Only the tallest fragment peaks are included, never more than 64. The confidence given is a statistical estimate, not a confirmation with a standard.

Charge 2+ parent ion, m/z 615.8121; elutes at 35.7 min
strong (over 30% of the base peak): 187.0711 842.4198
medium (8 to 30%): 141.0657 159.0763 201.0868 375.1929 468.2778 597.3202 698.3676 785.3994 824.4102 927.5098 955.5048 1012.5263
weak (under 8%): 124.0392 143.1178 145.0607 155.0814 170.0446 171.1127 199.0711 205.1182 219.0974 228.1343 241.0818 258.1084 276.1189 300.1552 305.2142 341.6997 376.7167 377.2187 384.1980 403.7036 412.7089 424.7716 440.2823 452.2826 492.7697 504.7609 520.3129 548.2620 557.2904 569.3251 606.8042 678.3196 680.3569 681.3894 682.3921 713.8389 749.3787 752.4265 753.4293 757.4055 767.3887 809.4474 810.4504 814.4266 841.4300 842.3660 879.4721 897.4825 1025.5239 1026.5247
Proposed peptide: [TMTpro]-YETSGIGEA
Conf.: high, 99%
Monoisotopic mass: 1229.6100 Da
Precursor error: -0.3 ppm
Matched intensity: 77%
Bonds covered: 7 of 8
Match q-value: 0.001
From protein: Syntaxin-binding protein 1 (Stxbp1, O08599)
Precursor neutral mass: 1229.610 Da
Termini: one end was not made by the enzyme
Ions assigned:
- y2, 219.0974
- y3, 276.1189
- b1, 468.2778
- b2, 597.3202
- b3, 698.3676
- b4, 785.3994
- b5, 842.4198
- b6, 955.5048
- b7, 1012.5263
- y2-H2O, 201.0868
- y3-H2O, 258.1084
- b3-H2O, 680.3569
- b4-H2O, 767.3887
- b5-H2O, 824.4102
- a1, 440.2823
- a2, 569.3251
- a4, 757.4055
- a5, 814.4266
- a6, 927.5098
- precursor-H2O 2+, 606.8042
- GI-CO internal, 143.1178
- SG internal, 145.0607
- GE-CO internal, 159.0763
- GI internal, 171.1127
- GE internal, 187.0711
- GIG internal, 228.1343
- IGE internal, 300.1552
- cleaved tag, 305.2142

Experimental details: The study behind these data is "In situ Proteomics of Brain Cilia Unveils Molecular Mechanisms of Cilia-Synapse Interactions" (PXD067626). Source species: Mus musculus. Sample details: extract: streptavidin-enriched biotinylated proteins; fraction: fraction 2. Protease: trypsin. Fragmentation was done with HCD.